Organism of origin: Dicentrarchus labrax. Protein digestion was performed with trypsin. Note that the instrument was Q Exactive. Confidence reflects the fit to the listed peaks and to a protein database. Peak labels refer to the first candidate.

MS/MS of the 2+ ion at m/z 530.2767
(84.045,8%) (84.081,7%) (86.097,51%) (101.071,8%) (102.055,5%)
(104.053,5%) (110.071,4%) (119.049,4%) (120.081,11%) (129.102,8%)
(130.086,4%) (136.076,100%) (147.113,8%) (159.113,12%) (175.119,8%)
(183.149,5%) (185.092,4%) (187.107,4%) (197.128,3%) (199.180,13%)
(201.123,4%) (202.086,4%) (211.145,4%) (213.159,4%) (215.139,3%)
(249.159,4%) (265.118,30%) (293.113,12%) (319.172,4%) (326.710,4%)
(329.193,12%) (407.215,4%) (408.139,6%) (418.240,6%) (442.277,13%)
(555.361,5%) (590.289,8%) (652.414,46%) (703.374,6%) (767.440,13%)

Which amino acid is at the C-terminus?
R = arginine.

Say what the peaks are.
{"y1 +R": 175.119, "y3 +GP": 329.193, "y4 +L": 442.277, "y5 +I": 555.361, "y6 +P": 652.414, "y6++": 326.710, "y7 +D": 767.440, "b2 +YE": 293.113, "b3 +D": 408.139, "a2": 265.118, "int(PI-CO)": 183.149, "int(PI)": 211.145, "Imm-E-H2O": 84.045, "Imm-L/I": 86.097, "Imm-E": 102.055, "Imm-Y": 136.076}

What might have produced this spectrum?
YEDPILGPR (prob. 99%)
Another precursor seems to contribute: IIQLGDVSGR [z=2] - y3 319.172, y4 418.240, y6 590.289, y7 703.374